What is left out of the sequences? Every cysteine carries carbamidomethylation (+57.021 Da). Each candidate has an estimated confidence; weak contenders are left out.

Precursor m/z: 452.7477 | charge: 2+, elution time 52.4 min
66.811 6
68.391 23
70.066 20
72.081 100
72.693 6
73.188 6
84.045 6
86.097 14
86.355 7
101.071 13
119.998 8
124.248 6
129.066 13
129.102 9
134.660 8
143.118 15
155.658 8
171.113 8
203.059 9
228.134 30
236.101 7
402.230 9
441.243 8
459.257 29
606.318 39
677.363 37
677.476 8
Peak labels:
70.07 → P immonium
72.08 → V immonium
101.07 → a2
129.07 → b2
129.10 → y1-H2O
143.12 → int. AV-CO
171.11 → int. AV
228.13 → b3
402.23 → y4
441.24 → y5-H2O
459.26 → y5
606.32 → y6
677.36 → y7
Best hit: GAVAFGPSAK, probability 0.99
Modifications: none
Observed mass: 903.481 Da
Order taken from the database: G1-A2, P7-K10

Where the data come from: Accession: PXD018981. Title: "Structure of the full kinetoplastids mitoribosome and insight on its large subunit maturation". Species in the dataset: Leishmania tarentolae and Trypanosoma cruzi cruzi. The digestion used trypsin. Instrument of acquisition: Q Exactive.